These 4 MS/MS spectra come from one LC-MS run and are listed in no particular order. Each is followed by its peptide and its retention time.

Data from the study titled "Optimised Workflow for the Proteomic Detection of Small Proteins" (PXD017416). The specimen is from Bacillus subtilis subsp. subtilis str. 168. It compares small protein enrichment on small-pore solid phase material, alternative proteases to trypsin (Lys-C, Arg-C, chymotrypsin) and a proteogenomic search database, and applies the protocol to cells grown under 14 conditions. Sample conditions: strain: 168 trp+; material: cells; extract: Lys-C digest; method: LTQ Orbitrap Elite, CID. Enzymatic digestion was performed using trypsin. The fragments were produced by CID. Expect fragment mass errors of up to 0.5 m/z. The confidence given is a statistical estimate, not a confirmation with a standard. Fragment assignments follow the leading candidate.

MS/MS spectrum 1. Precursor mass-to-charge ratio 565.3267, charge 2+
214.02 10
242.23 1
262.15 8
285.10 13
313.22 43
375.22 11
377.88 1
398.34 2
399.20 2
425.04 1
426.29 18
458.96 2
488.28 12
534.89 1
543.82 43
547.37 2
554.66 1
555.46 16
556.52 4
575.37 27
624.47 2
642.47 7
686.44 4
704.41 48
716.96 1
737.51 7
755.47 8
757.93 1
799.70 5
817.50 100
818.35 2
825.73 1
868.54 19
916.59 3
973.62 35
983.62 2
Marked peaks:
y2	262.15
y3	375.22
y4	488.28
y5	575.37
y6	704.41
y7	817.50
y8	916.59
y9	973.62
b2	214.02
b3	313.22
b4	426.29
b5	555.46
b6	642.47
b7	755.47
b8	868.54
y6-H2O	686.44
b6-H2O	624.47
b7-H2O	737.51
a3	285.10
y7 isotope	818.35
Best hit: [+43.0058]-IGVIESLLDK (0.90)
tR = 152.7 min

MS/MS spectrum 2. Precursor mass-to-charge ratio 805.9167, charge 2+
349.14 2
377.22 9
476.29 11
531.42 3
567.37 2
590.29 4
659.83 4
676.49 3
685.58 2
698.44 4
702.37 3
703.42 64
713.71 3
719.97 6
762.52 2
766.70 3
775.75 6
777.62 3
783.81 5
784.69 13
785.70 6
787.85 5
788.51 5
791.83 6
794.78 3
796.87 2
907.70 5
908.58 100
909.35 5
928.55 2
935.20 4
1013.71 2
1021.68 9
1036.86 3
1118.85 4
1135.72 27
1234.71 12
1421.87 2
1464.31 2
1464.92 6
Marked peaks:
y5	567.37
y6	698.44
y8	908.58
y9	1021.68
y10	1135.72
y11	1234.71
y13++	719.97
b3	377.22
b4	476.29
b5	590.29
b6	703.42
b13	1464.92
y13-NH3	1421.87
a3	349.14
Best hit: [+43.0058]-EGFVNIPIMSYAVK (0.90)
tR = 146.5 min

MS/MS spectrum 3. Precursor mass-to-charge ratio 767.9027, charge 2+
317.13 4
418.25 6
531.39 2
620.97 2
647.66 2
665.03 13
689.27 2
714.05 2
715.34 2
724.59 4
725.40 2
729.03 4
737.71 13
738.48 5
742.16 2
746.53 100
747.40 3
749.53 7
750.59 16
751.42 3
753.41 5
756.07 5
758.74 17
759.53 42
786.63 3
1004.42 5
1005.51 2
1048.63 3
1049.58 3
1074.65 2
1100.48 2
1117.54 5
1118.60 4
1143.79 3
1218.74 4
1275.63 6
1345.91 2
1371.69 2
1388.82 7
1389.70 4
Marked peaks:
y3	317.13
y4	418.25
y5	531.39
y7	786.63
y10	1143.79
y12++	665.03
b6	749.53
b8	1004.42
b9	1117.54
b10	1218.74
b11	1275.63
b12	1388.82
b9-NH3	1100.48
b12-NH3	1371.69
precursor-H2O++	758.74
b8 isotope	1005.51
b9 isotope	1118.60
b12 isotope	1389.70
Best hit: [+43.0058]-YGQNNERVITGLK (0.90)
tR = 60.3 min

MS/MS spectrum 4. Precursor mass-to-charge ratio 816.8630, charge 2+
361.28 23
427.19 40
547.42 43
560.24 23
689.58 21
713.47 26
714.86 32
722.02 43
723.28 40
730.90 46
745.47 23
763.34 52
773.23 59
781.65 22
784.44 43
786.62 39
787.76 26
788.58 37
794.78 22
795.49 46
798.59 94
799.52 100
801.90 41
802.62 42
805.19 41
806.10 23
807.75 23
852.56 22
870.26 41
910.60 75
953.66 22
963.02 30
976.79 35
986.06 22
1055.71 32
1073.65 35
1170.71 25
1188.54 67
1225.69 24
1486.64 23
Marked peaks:
y3	361.28
y4	547.42
y6	763.34
y7	910.60
y8	1073.65
y9	1188.54
y12++	730.90
b5	560.24
b6	723.28
b7	870.26
b12	1486.64
y6-H2O	745.47
y9-H2O	1170.71
b4-H2O	427.19
precursor-H2O++	807.75
Best hit: [+43.0058]-ENSADYFSEWLTK (0.90)
tR = 140.8 min